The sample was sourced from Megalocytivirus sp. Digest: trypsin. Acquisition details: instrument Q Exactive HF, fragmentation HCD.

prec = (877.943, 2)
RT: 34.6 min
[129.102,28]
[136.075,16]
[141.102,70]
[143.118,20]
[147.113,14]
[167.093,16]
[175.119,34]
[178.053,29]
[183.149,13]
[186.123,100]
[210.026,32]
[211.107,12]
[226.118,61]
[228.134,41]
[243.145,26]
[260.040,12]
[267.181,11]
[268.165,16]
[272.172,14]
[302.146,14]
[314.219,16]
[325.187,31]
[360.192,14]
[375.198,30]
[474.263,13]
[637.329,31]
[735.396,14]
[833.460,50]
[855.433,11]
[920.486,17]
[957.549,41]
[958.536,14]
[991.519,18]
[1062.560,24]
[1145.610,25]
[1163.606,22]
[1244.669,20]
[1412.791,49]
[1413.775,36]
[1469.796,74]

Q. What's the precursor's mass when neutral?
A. From (m/z − 1.00728) × 2 we get 1753.871 Da.

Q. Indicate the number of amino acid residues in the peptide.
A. It has 16 residues.

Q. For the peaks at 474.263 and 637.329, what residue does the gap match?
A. The separation is 163.066, consistent with tyrosine (Y) at residue mass 163.063.

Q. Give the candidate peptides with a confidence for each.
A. VQSNYTAASPVYVNNK (0.99)

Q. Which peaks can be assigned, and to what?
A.
129.102	y1-H2O
136.075	imm(Y)
147.113	y1
211.107	b2-NH3
228.134	b2
243.145	y2-H2O
360.192	internal PVY
375.198	y3
474.263	y4
637.329	y5
920.486	y8
991.519	y9
1062.560	y10
1163.606	y11